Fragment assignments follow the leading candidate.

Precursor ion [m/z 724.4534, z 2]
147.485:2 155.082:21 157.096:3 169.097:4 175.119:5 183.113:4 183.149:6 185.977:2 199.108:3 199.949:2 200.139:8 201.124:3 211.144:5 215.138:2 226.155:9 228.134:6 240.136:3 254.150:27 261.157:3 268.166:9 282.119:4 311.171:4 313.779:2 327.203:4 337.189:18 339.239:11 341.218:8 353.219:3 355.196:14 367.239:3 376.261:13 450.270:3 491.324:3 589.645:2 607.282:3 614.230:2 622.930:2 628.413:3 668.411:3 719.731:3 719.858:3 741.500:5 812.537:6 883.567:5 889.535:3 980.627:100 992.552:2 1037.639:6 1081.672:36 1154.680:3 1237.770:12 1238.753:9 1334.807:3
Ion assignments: y1 +R = 175.12, y5 = 628.41, y6 +I = 741.50, y7 +A = 812.54, y8 +A = 883.57, y9 +P = 980.63, y10 +T = 1081.67, y12 +GV = 1237.77, y13 +P = 1334.81, b2 +IP = 211.14, b3 +G = 268.17, b4 +V = 367.24, b5-H2O = 450.27, a2 = 183.15, a4 = 339.24, internal-PG = 155.08, internal-GV = 157.10, internal-PA = 169.10, internal-VT-H2O = 183.11, internal-TP = 199.11, internal-IN-CO = 200.14, internal-VT = 201.12, internal-IN = 228.13, internal-PAA = 240.14, internal-PGV = 254.15, internal-IIN = 341.22, internal-PAAI = 353.22, internal-PGVT = 355.20
Best hit: IPGVTPAAIINLLR (prob. 0.99)
PTMs: none; Chemical formula: C67H118N18O17; Theoretical neutral mass: 1446.8922 Da; Explained intensity: 74%; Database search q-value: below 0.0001; Protein match: 5-taurinomethyluridine-[tRNA] synthase subunit MTO1, mitochondrial (MTO1, Q9Y2Z2); Organism: Homo sapiens; Precursor neutral mass: 1446.892 Da; Order not fixed by the main ion series: I10-L13

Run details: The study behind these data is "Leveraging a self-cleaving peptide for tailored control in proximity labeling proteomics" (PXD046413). The sample was obtained from Homo sapiens. Digest: trypsin. Tandem mass spectra were obtained on Q Exactive HF. Multiply charged fragments may be listed at their singly charged m/z, since the data were charge-deconvoluted.